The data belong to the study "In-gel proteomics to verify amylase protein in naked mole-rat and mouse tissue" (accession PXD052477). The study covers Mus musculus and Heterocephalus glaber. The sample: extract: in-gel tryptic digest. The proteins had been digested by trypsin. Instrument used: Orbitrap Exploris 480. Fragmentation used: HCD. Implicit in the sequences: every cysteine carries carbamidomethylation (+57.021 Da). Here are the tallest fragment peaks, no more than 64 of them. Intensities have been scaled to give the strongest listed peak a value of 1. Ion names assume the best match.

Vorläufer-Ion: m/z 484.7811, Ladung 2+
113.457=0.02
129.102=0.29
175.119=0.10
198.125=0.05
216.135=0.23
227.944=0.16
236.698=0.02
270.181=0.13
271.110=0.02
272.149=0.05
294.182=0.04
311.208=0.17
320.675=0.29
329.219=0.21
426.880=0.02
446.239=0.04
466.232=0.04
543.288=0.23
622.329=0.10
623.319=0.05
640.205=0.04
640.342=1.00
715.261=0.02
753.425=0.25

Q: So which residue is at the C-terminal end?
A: Arginine (R).

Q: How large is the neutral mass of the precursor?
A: 967.548 Da [(m/z − 1.00728) × 2].

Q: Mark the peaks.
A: 175.119 = y1+ +R, 446.239 = y4+ +GVD, 543.288 = y5+ +P, 272.149 = y5++, 640.342 = y6+ +P, 320.675 = y6++, 753.425 = y7+ +L, 216.135 = b2+ +SK, 329.219 = b3+ +L, 622.329 = y6-H2O+, 623.319 = y6-NH3+, 198.125 = b2-H2O+, 311.208 = b3-H2O+, 466.232 = internal PPGVD

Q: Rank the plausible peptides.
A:
- SKLPPGVDR (0.99)

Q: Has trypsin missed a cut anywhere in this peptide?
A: The number of missed sites is 1: after K2.

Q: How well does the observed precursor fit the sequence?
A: Theoretical m/z 484.7798; mass error +2.6 ppm.

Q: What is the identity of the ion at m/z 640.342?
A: m/z 640.342 is labelled y6+, which refers to the last 6 residues (PPGVDR), charge 1+.

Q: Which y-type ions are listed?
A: y1, y4, y5, y6 and y7.